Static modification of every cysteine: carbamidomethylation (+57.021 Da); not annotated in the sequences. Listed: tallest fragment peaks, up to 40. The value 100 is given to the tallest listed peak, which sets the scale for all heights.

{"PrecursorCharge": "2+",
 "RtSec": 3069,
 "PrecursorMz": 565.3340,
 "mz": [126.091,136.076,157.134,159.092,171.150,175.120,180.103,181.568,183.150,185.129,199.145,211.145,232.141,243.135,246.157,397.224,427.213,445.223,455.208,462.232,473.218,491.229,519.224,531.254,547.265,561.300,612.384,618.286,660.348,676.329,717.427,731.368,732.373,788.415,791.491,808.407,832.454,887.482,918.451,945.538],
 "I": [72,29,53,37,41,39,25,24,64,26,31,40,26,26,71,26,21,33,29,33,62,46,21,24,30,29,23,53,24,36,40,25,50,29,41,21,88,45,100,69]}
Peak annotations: 175.120 is y_1, 717.427 is y_6, 832.454 is y_7, 945.538 is y_8, 185.129 is b_2, 157.134 is a_2, 126.091 is immonium K(ac)-NH3
Best hit: AIIDALK(+42.01)TSR
P(correct): 0.75
Next best: none of these, 0.25
Observed mass: 1128.653 Da

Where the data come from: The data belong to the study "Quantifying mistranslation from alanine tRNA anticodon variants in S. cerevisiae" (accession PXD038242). Material from Saccharomyces cerevisiae was analysed. The sample: material: cells; medium: medium lacking leucine and uracil. The enzyme used for digestion was trypsin. Recorded with HCD fragmentation (instrument: Orbitrap Eclipse).